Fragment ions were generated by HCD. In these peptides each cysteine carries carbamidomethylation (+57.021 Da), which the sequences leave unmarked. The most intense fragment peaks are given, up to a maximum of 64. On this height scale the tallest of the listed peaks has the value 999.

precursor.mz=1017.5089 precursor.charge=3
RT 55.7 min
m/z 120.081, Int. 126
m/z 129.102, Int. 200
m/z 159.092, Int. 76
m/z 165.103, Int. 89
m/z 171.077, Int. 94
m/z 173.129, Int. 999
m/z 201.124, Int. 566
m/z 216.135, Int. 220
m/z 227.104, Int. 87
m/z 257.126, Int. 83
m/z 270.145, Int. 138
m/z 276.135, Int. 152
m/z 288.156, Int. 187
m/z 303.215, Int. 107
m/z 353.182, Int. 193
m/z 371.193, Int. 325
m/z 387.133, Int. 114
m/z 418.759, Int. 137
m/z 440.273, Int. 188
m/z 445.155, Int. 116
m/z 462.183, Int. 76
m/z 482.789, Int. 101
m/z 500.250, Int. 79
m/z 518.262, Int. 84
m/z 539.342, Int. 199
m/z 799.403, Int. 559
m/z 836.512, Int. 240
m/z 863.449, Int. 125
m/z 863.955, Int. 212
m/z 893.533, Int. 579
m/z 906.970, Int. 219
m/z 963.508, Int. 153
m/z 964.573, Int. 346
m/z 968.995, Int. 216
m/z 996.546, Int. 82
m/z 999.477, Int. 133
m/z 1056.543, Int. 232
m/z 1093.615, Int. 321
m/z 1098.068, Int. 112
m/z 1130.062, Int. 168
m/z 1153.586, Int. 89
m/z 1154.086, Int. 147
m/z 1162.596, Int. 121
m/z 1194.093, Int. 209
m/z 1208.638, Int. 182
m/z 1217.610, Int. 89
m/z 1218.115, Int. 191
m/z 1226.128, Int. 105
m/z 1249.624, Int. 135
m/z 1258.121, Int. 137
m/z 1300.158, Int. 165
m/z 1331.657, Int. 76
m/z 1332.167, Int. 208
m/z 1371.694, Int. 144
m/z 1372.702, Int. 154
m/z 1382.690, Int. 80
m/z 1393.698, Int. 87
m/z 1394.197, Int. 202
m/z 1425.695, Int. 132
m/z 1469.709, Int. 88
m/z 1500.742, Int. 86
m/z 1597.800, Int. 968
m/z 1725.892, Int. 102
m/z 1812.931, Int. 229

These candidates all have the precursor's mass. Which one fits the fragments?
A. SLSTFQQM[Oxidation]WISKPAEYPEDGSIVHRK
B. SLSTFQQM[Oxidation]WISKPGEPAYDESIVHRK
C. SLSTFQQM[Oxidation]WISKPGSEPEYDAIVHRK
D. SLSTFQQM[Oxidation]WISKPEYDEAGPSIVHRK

SLSTFQQM[Oxidation]WISKPEYDEAGPSIVHRK (D). The b and y ions that match come to 19 for A, 20 for B, 19 for C and 27 for D.

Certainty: 0.99
Peak annotations:
120.08	Imm-F
129.10	y1-H2O
159.09	Imm-W
173.13	a2
201.12	b2
216.14	int. SK
227.10	int. PE
257.13	int. QQ
270.15	b3-H2O
276.14	int. FQ
288.16	b3
303.22	y2
371.19	b4-H2O
418.76	y7 2+
440.27	y3
462.18	int. QM[Oxidation]W
482.79	y9 2+
518.26	b5-H2O
539.34	y4
799.40	y14 2+
836.51	y7
863.45	y15 2+
863.96	y15 2+ 13C
893.53	y8
906.97	y16 2+
963.51	y17 2+
964.57	y9
1056.54	y18 2+
1093.62	y10
1098.07	y19-CH4SO 2+
1130.06	y19 2+
1194.09	y20 2+
1208.64	y11
1226.13	y21-CH4SO 2+
1249.62	y21-NH3 2+
1258.12	y21 2+
1331.66	y22 2+
1332.17	y22 2+ 13C
1371.69	y12
1372.70	y12 13C
1393.70	y24-CH4SO 2+
1394.20	y24-CH4SO 2+ 13C
1425.70	y24 2+
1500.74	y13
1597.80	y14
1725.89	y15
1812.93	y16